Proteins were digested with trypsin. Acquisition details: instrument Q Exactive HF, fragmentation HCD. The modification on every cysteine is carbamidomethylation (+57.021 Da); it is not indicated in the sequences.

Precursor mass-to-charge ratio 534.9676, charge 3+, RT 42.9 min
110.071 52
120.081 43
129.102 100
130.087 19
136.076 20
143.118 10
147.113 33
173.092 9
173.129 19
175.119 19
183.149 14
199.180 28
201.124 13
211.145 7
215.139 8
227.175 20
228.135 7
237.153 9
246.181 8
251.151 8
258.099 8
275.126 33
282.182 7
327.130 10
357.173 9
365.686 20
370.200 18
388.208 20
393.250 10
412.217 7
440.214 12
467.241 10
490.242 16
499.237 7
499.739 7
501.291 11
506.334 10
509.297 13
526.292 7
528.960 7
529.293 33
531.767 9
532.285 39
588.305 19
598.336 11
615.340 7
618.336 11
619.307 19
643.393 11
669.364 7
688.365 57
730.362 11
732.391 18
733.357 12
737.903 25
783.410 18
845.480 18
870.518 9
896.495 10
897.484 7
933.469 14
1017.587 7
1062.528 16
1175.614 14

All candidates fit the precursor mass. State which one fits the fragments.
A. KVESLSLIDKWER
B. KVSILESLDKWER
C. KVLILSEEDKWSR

Pick B, KVSILESLDKWER.

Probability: 0.99
Peak identities: 688.365 = y11²⁺ | 529.293 = parent-NH3³⁺ | 737.903 = y12²⁺ | 588.305 = y9²⁺ | 175.119 = y1 | 1062.528 = y8 | 490.242 = y3 | 933.469 = y7 | 1175.614 = y9 | 733.357 = y5 | 618.336 = y4 | 467.241 = y7²⁺ | 870.518 = b8 | 531.767 = y8²⁺ | 528.960 = parent-H2O³⁺ | 211.145 = b2-NH3
Likely interfering peptide: HHILNDM[+15.9949]NQFNLHLFVK/4 at m/z 534.78, with 147.113 = y1 | 246.181 = y2 | 275.126 = b2 | 388.208 = b3 | 393.250 = y3 | 501.291 = b4 | 506.334 = y4 | 615.340 = b5 | 643.393 = y5 | 730.362 = b6 | 1017.587 = y8